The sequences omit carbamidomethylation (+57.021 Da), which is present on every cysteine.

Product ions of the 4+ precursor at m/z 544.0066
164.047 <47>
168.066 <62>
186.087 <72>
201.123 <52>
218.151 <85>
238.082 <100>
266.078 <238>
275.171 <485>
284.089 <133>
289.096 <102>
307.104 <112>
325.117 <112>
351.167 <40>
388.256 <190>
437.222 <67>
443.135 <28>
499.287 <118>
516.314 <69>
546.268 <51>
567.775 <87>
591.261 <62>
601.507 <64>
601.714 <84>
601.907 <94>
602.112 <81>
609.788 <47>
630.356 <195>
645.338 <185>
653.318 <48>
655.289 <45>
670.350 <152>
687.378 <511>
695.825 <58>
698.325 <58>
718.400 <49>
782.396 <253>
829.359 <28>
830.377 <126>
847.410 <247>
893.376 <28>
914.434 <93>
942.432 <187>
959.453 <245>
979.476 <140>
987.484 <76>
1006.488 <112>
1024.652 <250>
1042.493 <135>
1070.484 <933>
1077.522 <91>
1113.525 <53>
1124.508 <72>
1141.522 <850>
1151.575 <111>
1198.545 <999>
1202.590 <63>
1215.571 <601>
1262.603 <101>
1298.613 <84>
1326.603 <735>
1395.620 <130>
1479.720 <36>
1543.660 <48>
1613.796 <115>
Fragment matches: y2 +AK (218.151); y3 +G (275.171); y4 +I (388.256); y5 +Q (516.314); y6 +N (630.356); y7 +G (687.378); y8 +C (847.410); b4 (546.268); b5 +V (645.338); b6 +H (782.396); b7 +C (942.432); b8 +Q (1070.484); b9 +A (1141.522); b10 +G (1198.545); b11 +Q (1326.603); b13 +CG (1543.660); b14++ +N (829.359); b15++ +Q (893.376); y2-NH3 (201.123); y5-NH3 (499.287); y7-NH3 (670.350); y8-NH3 (830.377); b6-CH4SO (718.400); b8-CH4SO (1006.488); b9-CH4SO (1077.522); b10-NH3++ (591.261); b11-CH4SO (1262.603); b11-NH3++ (655.289); a7 (914.434); a8 (1042.493); a9 (1113.525); a11 (1298.613); int. GQ (186.087); int. CQ (289.096)
Putative peptide: M[Oxidation]REIVHCQAGQCGNQIGAK (confidence 0.98)
Modifications: oxidation on M1 | Chemical formula: C86H145N31O29S3 | Precursor mass error: -0.6 ppm | Backbone bonds with an ion: 14 of 18 | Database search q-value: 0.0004 | Precursor neutral mass: 2171.997 Da

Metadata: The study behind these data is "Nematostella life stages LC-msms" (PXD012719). This sample is of Nematostella vectensis origin. enzyme=trypsin. Recorded on Q Exactive. Charge deconvolution was applied to those fragments whose charge was readable.